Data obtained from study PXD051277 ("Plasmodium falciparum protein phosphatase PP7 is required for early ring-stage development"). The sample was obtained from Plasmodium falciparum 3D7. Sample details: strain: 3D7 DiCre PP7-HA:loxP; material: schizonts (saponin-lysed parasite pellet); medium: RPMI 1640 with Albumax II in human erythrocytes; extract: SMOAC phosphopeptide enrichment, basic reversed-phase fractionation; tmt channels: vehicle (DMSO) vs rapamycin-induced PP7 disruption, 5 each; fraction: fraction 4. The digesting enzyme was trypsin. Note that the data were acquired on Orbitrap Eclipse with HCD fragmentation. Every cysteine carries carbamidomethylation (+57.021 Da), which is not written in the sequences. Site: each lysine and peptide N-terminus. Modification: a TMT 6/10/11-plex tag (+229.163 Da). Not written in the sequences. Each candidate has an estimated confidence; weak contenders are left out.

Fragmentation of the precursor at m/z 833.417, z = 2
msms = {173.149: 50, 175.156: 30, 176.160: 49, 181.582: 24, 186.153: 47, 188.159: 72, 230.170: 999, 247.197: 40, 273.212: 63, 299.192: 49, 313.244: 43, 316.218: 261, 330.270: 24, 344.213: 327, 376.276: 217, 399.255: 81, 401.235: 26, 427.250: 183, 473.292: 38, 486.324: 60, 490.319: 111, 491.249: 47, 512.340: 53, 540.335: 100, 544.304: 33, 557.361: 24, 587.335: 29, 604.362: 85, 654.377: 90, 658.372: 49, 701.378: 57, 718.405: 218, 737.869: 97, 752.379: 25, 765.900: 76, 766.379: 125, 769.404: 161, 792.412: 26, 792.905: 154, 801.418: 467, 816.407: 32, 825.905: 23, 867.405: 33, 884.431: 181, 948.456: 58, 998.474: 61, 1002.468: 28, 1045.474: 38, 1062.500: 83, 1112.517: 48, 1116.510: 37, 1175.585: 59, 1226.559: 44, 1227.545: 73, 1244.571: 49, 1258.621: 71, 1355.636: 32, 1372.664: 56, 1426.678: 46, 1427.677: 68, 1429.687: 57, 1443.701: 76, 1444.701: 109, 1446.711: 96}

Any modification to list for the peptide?
Yes, list oxidation on M2.

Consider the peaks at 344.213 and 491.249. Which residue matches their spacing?
Subtraction gives 147.036, which matches the residue mass of methionine (M) with oxidation (147.035).

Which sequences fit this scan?
NM(+15.99)LNDDNNNK
Reliability: high

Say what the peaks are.
tag ion = 230.170 | a1 = 316.218 | b1 = 344.213 | y1 = 376.276 | b2-64 = 427.250 | y2-17 = 473.292 | y2 = 490.319 | b2 = 491.249 | b3-64 = 540.335 | y3-17 = 587.335 | y3 = 604.362 | b4-64 = 654.377 | y4-17 = 701.378 | y4 = 718.405 | b5-64 = 769.404 | prec-64^2+ = 801.418 | y5-17 = 816.407 | b6-64 = 884.431 | y6 = 948.456 | b7-64 = 998.474 | y7-17 = 1045.474 | y7 = 1062.500 | b8-64 = 1112.517 | y8 = 1175.585 | b9-64 = 1226.559 | y9-64 = 1258.621

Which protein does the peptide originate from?
Kelch domain-containing protein, putative (PF3D7_1468100, Q8IKF6), residues 1651 to 1660.

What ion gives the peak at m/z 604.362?
The peak at m/z 604.362 belongs to y3, i.e. the last 3 residues (NNK), charge 1+.

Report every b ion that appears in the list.
b1 and b2.